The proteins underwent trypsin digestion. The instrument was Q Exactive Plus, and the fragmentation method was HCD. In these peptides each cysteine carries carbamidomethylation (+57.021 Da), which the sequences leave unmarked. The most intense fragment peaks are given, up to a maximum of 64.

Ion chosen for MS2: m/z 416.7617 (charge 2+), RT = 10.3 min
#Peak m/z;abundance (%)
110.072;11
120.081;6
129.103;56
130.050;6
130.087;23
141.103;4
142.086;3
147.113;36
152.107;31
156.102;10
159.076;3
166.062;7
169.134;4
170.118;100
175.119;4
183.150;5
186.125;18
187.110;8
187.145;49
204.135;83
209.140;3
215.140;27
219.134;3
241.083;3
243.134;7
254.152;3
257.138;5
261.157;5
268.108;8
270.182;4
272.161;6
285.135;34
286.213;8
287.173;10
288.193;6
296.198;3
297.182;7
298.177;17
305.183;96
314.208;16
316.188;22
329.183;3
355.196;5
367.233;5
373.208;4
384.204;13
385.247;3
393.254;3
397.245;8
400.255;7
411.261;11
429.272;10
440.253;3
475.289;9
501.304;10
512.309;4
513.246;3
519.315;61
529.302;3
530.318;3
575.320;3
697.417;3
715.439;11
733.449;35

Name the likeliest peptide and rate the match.
VK[hydroxyisobutyryl]TLTGK [highly likely, 90%]

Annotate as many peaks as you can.
147.113 → y1
204.135 → y2
305.183 → y3
519.315 → y5
733.449 → y6
314.208 → b2
129.103 → y1-H2O
130.087 → y1-NH3
186.125 → y2-H2O
187.110 → y2-NH3
287.173 → y3-H2O
400.255 → y4-H2O
501.304 → y5-H2O
715.439 → y6-H2O
296.198 → b2-H2O
297.182 → b2-NH3
397.245 → b3-H2O
286.213 → a2
159.076 → int TG
187.145 → int TL-CO
215.140 → int TL
254.152 → int LTG-H2O
272.161 → int LTG
288.193 → int K[hydroxyisobutyryl]T-CO
298.177 → int K[hydroxyisobutyryl]T-H2O
316.188 → int K[hydroxyisobutyryl]T
373.208 → int TLTG
411.261 → int K[hydroxyisobutyryl]TL-H2O
429.272 → int K[hydroxyisobutyryl]TL
530.318 → int K[hydroxyisobutyryl]TLT

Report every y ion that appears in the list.
y1, y2, y3, y5 and y6.

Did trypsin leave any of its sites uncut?
Count: 0.

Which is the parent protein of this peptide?
Ubiquitin-ribosomal protein eS31 fusion protein (Rps27a, P62983), residues 5 to 11 (shared; other genes: 7).

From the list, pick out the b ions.
b2.